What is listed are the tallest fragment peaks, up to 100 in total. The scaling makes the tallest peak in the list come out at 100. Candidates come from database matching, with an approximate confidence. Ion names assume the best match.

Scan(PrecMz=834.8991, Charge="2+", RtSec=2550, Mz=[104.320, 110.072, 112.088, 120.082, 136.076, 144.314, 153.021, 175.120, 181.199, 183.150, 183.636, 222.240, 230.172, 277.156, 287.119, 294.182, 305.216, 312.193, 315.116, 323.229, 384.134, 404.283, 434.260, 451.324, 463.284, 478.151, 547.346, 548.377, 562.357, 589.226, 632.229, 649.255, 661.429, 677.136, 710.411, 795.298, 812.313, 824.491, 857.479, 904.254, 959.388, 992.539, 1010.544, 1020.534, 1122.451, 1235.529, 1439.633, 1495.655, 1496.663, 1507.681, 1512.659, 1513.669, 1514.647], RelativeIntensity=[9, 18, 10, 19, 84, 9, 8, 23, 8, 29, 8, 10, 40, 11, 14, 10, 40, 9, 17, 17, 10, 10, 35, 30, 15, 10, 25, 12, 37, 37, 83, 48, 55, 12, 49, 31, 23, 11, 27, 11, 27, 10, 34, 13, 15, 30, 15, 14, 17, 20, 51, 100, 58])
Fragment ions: y1 (175.120), y5 (649.255), y6 (812.313), y7 (959.388), y8 (1122.451), y9 (1235.529), b1 (434.260), b2 (547.346), b3 (710.411), b4 (857.479), b5 (1020.534), y3-NH3 (478.151), y5-NH3 (632.229), y6-NH3 (795.298), a5 (992.539), int(PGC[Carbamidomethyl]) (315.116), Imm-R-NH3 (112.088), Imm-F (120.082), Imm-Y (136.076), tag ion (305.216)
Candidates:
#1 [TMTpro]-ELYFYPGC[Carbamidomethyl]C[Carbamidomethyl]R, 0.99
Modifications: a TMTpro tag on the N-terminus, carbamidomethylation on C8 and carbamidomethylation on C9
Elemental formula: C69[13C]7H110N16[15N]2O20S2
Calculated monoisotopic mass: 1667.7761 Da
Intensity explained: 45%
Backbone bonds with an ion: 6 of 9
Protein match: Dystrophia myotonica WD repeat-containing protein (Dmwd, Q08274)
Residues: 130-139
Taxon: Mus musculus
Measured neutral mass: 1667.784 Da
Stretches of unproven order: P6-C9

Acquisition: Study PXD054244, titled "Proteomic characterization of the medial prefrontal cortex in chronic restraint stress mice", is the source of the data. The sample was taken from Mus musculus. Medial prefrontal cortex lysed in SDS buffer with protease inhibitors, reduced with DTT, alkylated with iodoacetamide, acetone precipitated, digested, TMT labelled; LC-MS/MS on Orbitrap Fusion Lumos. The sample: material: medial prefrontal cortex. The enzyme used for digestion was trypsin. Instrument = Orbitrap Fusion Lumos.